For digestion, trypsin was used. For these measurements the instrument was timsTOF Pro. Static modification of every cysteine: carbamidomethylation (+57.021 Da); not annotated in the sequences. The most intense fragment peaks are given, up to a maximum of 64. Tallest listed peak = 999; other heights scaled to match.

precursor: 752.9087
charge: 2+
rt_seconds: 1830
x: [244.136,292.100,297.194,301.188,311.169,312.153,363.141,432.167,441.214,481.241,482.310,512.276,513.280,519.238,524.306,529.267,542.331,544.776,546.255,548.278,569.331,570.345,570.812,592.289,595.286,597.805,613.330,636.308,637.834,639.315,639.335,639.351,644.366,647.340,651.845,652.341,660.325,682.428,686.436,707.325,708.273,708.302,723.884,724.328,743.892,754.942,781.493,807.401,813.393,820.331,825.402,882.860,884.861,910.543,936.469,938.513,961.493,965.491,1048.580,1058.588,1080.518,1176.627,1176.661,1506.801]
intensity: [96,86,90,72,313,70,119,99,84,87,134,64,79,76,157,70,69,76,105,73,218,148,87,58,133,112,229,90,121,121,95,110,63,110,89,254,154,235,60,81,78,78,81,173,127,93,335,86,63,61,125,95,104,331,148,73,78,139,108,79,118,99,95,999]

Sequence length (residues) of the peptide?
Peptide length = 13 residues.

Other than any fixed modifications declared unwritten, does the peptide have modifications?
No, there is none to report.

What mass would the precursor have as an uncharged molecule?
From (m/z − 1.00728) × 2 we get 1503.803 Da.

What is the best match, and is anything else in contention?
NITEHEVISPPLR, probability 0.99

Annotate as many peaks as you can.
| m/z | ion |
|---|---|
| 301.188 | a3 |
| 311.169 | b3-H2O |
| 312.153 | b3-NH3 |
| 481.241 | internal-ITEH |
| 482.310 | y4 |
| 524.306 | y9++ |
| 569.331 | y5 |
| 595.286 | b5 |
| 639.351 | y11++ |
| 682.428 | y6 |
| 724.328 | b6 |
| 743.892 | parent-H2O++ |
| 781.493 | y7 |
| 910.543 | y8 |
| 936.469 | b8 |
| 1176.627 | y10 |

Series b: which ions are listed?
b5, b6 and b8.

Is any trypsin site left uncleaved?
None present.